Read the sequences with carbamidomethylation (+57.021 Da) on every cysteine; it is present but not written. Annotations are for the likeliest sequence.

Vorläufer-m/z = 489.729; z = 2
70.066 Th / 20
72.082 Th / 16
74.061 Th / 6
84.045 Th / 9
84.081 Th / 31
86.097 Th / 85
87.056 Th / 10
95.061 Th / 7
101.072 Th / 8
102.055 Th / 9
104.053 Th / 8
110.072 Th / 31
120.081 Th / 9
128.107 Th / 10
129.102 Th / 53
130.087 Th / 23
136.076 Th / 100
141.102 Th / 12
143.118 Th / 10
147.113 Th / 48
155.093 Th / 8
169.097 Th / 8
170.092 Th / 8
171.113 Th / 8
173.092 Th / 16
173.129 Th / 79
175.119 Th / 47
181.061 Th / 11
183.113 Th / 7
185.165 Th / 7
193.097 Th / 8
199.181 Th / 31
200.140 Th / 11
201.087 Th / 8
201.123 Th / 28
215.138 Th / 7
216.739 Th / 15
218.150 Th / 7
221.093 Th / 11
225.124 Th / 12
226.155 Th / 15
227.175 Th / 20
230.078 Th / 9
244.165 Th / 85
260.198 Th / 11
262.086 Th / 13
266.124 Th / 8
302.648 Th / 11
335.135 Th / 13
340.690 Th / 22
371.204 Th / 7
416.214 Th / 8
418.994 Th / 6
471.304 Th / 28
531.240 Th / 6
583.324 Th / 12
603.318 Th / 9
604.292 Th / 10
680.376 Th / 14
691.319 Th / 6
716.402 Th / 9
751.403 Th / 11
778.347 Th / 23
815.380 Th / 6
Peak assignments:
Y immonium 136.076
y2 244.165
L/I immonium 86.097
y1-H2O 129.102
y1 147.113
K-NH3 immonium 84.081
y1-NH3 130.087
P immonium 70.066
y2-H2O 226.155
b3 335.135
b2 221.093
N immonium 87.056
y4 416.214
y5²⁺ 266.124
a2 193.097
y5 531.240
Match: YGNLDGDPK [firm, 99%]
Formula: C42H63N11O16; Theoretical neutral mass: 977.4454 Da; Bonds covered: 6 of 8; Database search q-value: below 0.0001; Protein: Phosphatidylinositol-3-phosphate phosphatase MTMR7 (Mtmr7, Q9Z2C9); Protein positions: 385-393

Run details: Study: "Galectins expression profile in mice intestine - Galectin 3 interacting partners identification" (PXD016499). Organism of origin: Mus musculus. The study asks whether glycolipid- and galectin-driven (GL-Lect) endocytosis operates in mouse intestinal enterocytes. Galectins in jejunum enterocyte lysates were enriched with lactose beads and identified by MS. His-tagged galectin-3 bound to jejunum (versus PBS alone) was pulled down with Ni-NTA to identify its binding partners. Experimental condition: strain: C57BL/6; material: jejunum enterocytes. Digestion: trypsin. Ions fragmented via HCD.